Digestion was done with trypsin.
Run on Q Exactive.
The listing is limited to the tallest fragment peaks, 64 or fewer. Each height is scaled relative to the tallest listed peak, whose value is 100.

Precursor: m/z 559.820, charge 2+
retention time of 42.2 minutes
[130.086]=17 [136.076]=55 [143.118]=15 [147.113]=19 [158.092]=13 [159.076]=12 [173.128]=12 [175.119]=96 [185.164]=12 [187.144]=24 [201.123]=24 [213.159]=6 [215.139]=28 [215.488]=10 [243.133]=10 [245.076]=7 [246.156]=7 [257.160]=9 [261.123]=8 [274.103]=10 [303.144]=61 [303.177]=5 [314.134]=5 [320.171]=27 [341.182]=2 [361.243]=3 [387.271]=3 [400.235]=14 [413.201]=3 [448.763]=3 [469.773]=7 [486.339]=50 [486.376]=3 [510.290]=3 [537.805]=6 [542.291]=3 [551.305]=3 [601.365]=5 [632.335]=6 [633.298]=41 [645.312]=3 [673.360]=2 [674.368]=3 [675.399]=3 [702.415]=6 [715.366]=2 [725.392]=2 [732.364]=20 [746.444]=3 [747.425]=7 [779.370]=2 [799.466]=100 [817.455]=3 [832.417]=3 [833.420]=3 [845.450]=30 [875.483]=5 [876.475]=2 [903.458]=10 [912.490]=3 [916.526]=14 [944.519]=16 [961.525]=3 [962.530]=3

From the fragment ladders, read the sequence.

The neutral mass calculated from the precursor m/z 559.820 and charge 2+ is 1117.625 Da.

y ladder (C-terminus first), start = water + proton (19.018):
y1 175.119: +156.101 = R
y3 387.271: +212.152 = a mass that would fit L/I + V
y4 486.339: +99.068 = V
y5 601.365: +115.026 = D
y6 702.415: +101.050 = T
y7 799.466: +97.051 = P
Between the last y ion and the whole peptide (MH+): 319.17 = a mass that would fit R + Y

The b ions, taken from the N-terminus, build up from a proton (1.007):
b2 320.171: +319.164 = a mass that would fit R + Y
b(n) 633.298: +313.127 = an unresolved gap
b(n) 732.364: +99.066 = V
b(n) 845.450: +113.086 = L/I
b(n) 944.519: +99.069 = V
From the end of the b ladder to the whole peptide (MH+, less water): 156.10 = R

Result: (319.164 Da)PTDVLVR, incomplete where a mass is shown. Any L could be I.

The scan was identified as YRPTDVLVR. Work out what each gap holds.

Gap 319.164 -> YR (319.164)
Peptide mass: 1117.624 Da (calculated).

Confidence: firm, 99%
Ion assignments:
| m/z | ion |
|---|---|
| 136.076 | Imm-Y |
| 158.092 | y1-17 |
| 175.119 | y1 |
| 185.164 | VL-28 internal |
| 213.159 | VL internal |
| 257.160 | y2-17 |
| 303.144 | b2-17 |
| 314.134 | PTD internal |
| 320.171 | b2 |
| 387.271 | y3 |
| 400.235 | y7(2+) |
| 413.201 | PTDV internal |
| 469.773 | y8-17(2+) |
| 486.339 | y4 |
| 551.305 | precursor-17(2+) |
| 601.365 | y5 |
| 633.298 | b5 |
| 702.415 | y6 |
| 732.364 | b6 |
| 799.466 | y7 |
| 817.455 | a7 |
| 845.450 | b7 |
| 916.526 | a8 |
| 944.519 | b8 |